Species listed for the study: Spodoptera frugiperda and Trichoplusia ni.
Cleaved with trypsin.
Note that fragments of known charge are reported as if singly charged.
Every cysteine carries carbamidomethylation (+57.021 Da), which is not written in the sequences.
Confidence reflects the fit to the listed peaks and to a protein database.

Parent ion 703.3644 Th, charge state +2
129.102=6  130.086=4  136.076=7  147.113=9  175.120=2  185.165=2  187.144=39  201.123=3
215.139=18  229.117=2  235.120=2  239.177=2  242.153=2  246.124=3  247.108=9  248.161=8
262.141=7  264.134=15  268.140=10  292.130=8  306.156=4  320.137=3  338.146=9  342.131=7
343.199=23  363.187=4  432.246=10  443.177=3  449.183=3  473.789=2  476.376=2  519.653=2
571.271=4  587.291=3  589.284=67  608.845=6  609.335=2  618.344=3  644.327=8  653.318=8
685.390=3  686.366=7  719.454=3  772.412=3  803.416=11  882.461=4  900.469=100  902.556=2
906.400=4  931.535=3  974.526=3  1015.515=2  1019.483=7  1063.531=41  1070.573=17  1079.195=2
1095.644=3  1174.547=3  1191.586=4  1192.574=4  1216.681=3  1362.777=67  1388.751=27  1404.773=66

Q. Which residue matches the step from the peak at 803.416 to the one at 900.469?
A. A difference of 97.053 is observed; it matches proline (P), residue mass 97.053.

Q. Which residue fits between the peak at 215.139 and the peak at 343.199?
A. Measured gap 128.060 versus residue mass 128.059: a match to glutamine (Q).

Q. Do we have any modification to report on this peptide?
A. Nope.

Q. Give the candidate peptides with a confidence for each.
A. TLQYPTLPEDTK
Certainty: very high, 99%

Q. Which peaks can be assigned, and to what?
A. y1 at 147.11, y2 at 248.16, y3 at 363.19, y5 at 589.28, y7 at 803.42, y8 at 900.47, y9 at 1063.53, y10 at 1191.59, b2 at 215.14, b3 at 343.20, y1-H2O at 129.10, y1-NH3 at 130.09, y5-H2O at 571.27, y8-H2O at 882.46, y10-H2O^2+ at 587.29, y11-NH3^2+ at 644.33, a2 at 187.14, int. QY-CO at 264.13, int. QY at 292.13, int. PED at 342.13, int. PEDT at 443.18, int. PTLPED at 653.32, imm. Y at 136.08

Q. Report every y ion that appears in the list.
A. y1, y2, y3, y5, y7, y8, y9 and y10.